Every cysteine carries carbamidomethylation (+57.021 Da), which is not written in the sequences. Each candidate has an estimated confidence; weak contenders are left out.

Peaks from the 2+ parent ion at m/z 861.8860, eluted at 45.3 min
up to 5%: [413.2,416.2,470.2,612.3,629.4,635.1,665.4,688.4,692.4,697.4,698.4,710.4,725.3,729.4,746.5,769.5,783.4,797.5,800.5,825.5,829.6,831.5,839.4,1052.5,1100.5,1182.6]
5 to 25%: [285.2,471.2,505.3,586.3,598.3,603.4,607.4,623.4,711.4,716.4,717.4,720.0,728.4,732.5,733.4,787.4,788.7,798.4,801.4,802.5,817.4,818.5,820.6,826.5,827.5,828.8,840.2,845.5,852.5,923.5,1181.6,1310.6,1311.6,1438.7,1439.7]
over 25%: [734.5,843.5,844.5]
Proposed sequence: FHKEEEANDETFAR (fairly confident)
Cleavages seen: 8 of 13; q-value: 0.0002; Source protein: Phosphoglycerate kinase (pgk, Q1D8J0); Position in protein: 119-132; Observed mass: 1721.757 Da; Order not shown by the fragments: N8-D9, E10-R14
Peak identities: 843.5: a7; 720.0: y12++; 1310.6: y11; 788.7: y13++; 1438.7: y12; 852.5: y7; 1439.7: y12 isotope; 623.4: y5; 1181.6: y10; 1311.6: y11 isotope; 923.5: y8; 285.2: b2; 1100.5: b9; 1052.5: y9; 800.5: b6; 783.4: b6-NH3; 413.2: b3; 1182.6: y10 isotope

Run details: Taxon: Myxococcus xanthus DK 1622. Recorded for this sample: strain: DK1622; material: colony cells from interaction zone; medium: CTT agar (1.5%); pairing: wild type with wild type (non-boundary); genotype: wild type. Digested with trypsin. Setup: LTQ Orbitrap Velos, CID. Low-resolution MS/MS; allow 0.5 m/z on fragment masses.